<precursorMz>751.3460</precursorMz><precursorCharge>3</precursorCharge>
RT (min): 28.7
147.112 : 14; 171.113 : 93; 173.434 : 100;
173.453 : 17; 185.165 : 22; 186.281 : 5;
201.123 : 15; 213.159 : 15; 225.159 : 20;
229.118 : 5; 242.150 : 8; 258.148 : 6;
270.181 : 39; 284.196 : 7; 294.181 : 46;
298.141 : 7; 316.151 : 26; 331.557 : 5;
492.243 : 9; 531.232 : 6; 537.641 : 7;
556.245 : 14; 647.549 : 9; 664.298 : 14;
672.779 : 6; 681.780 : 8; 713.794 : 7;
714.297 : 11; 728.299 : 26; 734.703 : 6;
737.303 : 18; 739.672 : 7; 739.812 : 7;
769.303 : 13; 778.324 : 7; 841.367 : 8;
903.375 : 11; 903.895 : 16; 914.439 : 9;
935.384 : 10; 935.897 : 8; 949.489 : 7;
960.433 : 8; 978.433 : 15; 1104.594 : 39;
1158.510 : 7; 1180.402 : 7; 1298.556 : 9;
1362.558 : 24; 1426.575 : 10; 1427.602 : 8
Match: VAVLSDIQGM[Oxidation]EDHLGDM[Oxidation]DFK [99%]
Chemical formula: C95H150N24O35S2
Precursor error: +1.1 ppm
Intensity explained: 48%
Cleavages seen: 10 of 19
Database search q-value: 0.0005
Measured neutral mass: 2251.016 Da
Order not shown by the fragments: V1-A2, S5-Q8, G9-D12, G15-D16, M17-D18
Peak labels:
- y1, 147.112
- b2, 171.113
- b3, 270.181
- internal-AVL, 284.196
- y2, 294.181
- internal-LSD-H2O, 298.141
- internal-LSD, 316.151
- y4-CH4SO, 492.243
- y4, 556.245
- y6-CH4SO, 664.298
- y6, 728.299
- y13-NH3^2+, 769.303
- y7, 841.367
- y8-CH4SO, 914.439
- y16^2+, 935.384
- y8-H2O, 960.433
- y8, 978.433
- y10-CH4SO, 1158.510
- y12-CH4SO, 1362.558
- y12, 1426.575

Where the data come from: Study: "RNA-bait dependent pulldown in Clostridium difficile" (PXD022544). The biological source of the sample is Clostridioides difficile 630. Sample details: strain: 630; material: cell lysate; extract: RNA-bait pull-down eluate (streptavidin beads). Enzyme: trypsin. Mass spectrometer: Orbitrap Fusion. Fragmentation method: HCD.